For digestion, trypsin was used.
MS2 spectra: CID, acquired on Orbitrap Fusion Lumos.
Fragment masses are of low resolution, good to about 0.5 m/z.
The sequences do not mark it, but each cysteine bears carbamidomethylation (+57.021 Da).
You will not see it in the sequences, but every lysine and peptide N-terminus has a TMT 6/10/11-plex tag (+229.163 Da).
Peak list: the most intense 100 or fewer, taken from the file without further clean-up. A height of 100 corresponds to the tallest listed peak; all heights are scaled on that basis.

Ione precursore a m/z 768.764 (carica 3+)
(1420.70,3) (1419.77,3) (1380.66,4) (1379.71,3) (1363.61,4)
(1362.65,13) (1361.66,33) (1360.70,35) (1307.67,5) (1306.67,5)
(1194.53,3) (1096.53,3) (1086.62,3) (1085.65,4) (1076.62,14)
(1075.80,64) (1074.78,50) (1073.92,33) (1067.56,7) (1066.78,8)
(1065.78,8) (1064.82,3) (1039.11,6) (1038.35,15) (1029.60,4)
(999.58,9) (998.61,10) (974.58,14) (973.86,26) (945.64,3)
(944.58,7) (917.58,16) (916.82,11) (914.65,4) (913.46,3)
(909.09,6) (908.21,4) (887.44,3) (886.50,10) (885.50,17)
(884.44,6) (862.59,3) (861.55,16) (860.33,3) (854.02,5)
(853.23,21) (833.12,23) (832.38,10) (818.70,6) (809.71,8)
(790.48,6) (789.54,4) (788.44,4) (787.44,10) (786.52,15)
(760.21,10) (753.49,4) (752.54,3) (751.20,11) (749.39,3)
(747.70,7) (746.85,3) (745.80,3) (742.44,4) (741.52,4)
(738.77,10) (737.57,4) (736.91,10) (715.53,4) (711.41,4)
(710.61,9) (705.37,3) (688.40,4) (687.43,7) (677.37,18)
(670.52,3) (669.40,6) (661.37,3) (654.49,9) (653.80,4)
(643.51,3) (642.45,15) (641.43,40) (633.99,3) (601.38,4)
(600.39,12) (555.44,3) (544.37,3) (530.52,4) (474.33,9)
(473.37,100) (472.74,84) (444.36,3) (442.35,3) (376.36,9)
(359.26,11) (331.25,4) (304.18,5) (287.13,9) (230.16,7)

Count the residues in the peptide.
Length: 16 residues.

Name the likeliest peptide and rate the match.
{"ELQSVVLSCDFRPAPK": "99%"}

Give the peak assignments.
376.36 -> y1 | 473.37 -> y2 | 544.37 -> y3 | 641.43 -> y4 | 944.58 -> y6 | 472.74 -> y6^2+ | 1306.67 -> y9 | 653.80 -> y9^2+ | 1419.77 -> y10 | 710.61 -> y10^2+ | 760.21 -> y11^2+ | 809.71 -> y12^2+ | 853.23 -> y13^2+ | 973.86 -> y15^2+ | 359.26 -> b1 | 600.39 -> b3 | 687.43 -> b4 | 786.52 -> b5 | 885.50 -> b6 | 998.61 -> b7 | 1085.65 -> b8 | 1360.70 -> b10 | 832.38 -> b12^2+ | 669.40 -> b4-18 | 331.25 -> a1 | 444.36 -> a2 | 916.82 -> b14^2+ or y14^2+ | 474.33 -> y2 13C | 642.45 -> y4 13C | 670.52 -> b4-18 13C | 688.40 -> b4 13C | 787.44 -> b5 13C | 886.50 -> b6 13C | 945.64 -> y6 13C | 1086.62 -> b8 13C | 1307.67 -> y9 13C | 1361.66 -> b10 13C

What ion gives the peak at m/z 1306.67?
m/z 1306.67 is labelled y9, which refers to the last 9 residues (SCDFRPAPK), charge 1+.

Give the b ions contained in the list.
b1, b3, b4, b5, b6, b7, b8, b10 and b12.

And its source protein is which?
Obscurin (Obscn, A2AAJ9), residues 2914 to 2929.